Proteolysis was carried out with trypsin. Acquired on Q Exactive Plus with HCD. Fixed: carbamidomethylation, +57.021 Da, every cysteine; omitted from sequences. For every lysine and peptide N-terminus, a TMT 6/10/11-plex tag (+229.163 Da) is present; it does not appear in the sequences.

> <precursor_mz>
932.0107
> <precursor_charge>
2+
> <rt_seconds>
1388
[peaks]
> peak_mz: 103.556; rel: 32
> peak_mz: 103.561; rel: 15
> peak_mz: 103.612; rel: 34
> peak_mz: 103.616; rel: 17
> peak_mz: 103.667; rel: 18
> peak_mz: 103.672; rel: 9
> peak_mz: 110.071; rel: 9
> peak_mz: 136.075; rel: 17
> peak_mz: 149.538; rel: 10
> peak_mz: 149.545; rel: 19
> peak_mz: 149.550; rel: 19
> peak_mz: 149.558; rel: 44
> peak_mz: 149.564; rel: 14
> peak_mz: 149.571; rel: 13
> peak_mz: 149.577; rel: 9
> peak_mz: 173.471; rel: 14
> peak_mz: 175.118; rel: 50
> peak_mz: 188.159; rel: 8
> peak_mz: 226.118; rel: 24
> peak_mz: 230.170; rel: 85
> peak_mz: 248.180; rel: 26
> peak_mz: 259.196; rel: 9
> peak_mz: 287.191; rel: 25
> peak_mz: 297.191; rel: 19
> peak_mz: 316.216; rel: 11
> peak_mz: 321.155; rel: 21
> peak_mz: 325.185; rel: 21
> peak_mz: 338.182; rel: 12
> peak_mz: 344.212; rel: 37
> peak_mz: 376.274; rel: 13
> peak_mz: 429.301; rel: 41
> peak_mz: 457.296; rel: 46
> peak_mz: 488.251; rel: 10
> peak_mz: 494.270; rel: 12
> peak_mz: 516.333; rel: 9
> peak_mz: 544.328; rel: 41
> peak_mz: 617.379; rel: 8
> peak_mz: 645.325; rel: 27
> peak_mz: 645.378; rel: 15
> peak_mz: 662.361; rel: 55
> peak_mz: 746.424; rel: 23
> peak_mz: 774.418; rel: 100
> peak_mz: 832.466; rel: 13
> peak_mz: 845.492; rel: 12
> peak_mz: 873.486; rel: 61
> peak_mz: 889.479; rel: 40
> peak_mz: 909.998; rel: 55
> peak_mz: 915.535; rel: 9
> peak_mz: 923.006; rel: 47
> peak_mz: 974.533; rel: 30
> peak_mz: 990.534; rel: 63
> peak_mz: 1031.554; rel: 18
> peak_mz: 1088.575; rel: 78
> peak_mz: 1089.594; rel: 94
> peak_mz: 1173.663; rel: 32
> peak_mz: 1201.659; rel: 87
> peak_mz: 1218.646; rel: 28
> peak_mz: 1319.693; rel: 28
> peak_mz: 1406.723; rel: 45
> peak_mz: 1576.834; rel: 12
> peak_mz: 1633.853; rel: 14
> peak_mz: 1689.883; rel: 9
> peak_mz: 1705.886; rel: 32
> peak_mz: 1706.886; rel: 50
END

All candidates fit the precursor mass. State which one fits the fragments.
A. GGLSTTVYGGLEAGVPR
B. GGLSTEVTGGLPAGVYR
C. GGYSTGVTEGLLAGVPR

Choice B, GGLSTEVTGGLPAGVYR. Tally of matched b and y ions: 12 for A, 23 for B and 4 for C.

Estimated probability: 0.99
Identified fragments:
774.418: b6
1089.594: y11
1201.659: b11
230.170: cleaved tag
1088.575: b10
990.534: y10
873.486: b7
662.361: y6
175.118: y1
923.006: precursor-H2O²⁺
457.296: b3
1406.723: y14
544.328: b4
429.301: a3
889.479: y9
344.212: b2
1173.663: a11
974.533: b8
1319.693: y13
1218.646: y12
287.191: b1
226.118: internal-PAG
746.424: a6
325.185: internal-GGLP
321.155: y2-NH3
1031.554: b9
136.075: imm. Y
645.378: b5
832.466: y8
845.492: a7
1576.834: y16
338.182: y2
494.270: y4
316.216: a2
488.251: internal-PAGVY
516.333: a4
259.196: a1
617.379: a5